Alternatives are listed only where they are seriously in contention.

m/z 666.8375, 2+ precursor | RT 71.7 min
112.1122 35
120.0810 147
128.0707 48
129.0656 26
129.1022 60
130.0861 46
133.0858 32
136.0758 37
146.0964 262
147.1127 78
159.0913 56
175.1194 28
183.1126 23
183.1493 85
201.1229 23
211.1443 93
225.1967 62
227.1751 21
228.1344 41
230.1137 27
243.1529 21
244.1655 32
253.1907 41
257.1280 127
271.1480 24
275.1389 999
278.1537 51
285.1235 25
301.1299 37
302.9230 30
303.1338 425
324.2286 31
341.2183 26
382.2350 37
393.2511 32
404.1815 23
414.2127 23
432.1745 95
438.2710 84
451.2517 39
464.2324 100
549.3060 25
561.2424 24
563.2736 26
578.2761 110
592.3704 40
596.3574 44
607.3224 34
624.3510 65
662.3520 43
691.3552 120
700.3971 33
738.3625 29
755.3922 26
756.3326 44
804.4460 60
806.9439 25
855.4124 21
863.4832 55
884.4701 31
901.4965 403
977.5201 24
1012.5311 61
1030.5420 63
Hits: {"(+26)-EFEPLLNWMK": 0.85}
Modified residues: an acetaldehyde adduct on the N-terminus
Intensity explained: 73%
Cleavages seen: 8 of 9
From protein: Endoplasmin (HSP90B1, P14625)
Precursor neutral mass: 1331.660 Da
Order taken from the database: E1-F2
Matched peaks:
ion	m/z
a2	275.1389
b2	303.1338
y7	901.4965
imm. F	120.0810
y5	691.3552
y4	578.2761
y3	464.2324
b3	432.1745
internal PL	211.1443
internal PL-CO	183.1493
internal PLLN	438.2710
y1	147.1127
internal PLLNW	624.3510
y8	1030.5420
y8-H2O	1012.5311
y6	804.4460
y1-H2O	129.1022
imm. W	159.0913
y2	278.1537
a1	128.0707
y1-NH3	130.0861
internal LN	228.1344
y7 2+	451.2517
internal NW	301.1299
internal PLL	324.2286
y7-NH3	884.4701
b6	755.3922
internal LLN	341.2183
b2-H2O	285.1235
y4-NH3	561.2424
a3	404.1815
internal LNW	414.2127
internal LL	227.1751

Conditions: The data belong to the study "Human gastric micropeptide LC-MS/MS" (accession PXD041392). The sample was prepared from Homo sapiens. The protease here was trypsin. The instrument in this experiment was Orbitrap Fusion Lumos; ions were fragmented by HCD.